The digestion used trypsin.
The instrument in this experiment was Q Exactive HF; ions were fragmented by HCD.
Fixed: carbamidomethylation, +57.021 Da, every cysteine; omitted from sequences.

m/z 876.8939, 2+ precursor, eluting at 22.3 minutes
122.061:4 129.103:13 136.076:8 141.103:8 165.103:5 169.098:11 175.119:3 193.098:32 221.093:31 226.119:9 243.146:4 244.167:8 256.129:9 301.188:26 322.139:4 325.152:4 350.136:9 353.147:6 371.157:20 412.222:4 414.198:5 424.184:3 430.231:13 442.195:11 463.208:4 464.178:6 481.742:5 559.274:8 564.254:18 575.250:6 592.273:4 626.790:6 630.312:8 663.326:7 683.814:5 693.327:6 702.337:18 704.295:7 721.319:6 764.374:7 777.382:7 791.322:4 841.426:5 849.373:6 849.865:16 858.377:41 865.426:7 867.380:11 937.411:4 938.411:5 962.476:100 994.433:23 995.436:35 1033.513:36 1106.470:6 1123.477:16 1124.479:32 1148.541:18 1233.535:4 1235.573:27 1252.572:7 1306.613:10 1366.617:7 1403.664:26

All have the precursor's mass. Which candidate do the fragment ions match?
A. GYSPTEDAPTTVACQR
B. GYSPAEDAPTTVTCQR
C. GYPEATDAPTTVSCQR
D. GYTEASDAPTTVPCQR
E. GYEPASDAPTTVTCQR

E: GYEPASDAPTTVTCQR. Compare the matched b and y ions: 3 for A, 12 for B, 5 for C, 4 for D and 17 for E.

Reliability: probable, 90%
Fragment assignments: imm Y = 136.076, int PA-CO = 141.103, int PA = 169.098, y1 = 175.119, a2 = 193.098, b2 = 221.093, int PAS = 256.129, a3 = 322.139, b3 = 350.136, int PASD = 371.157, int PASDA = 442.195, y3 = 463.208, y8 2+ = 481.742, y4 = 564.254, y5 = 663.326, y13-H2O 2+ = 693.327, y13 2+ = 702.337, y6 = 764.374, b8 = 791.322, y7 = 865.426, y8 = 962.476, y9 = 1033.513, y10 = 1148.541, y11 = 1235.573, y12 = 1306.613, y13 = 1403.664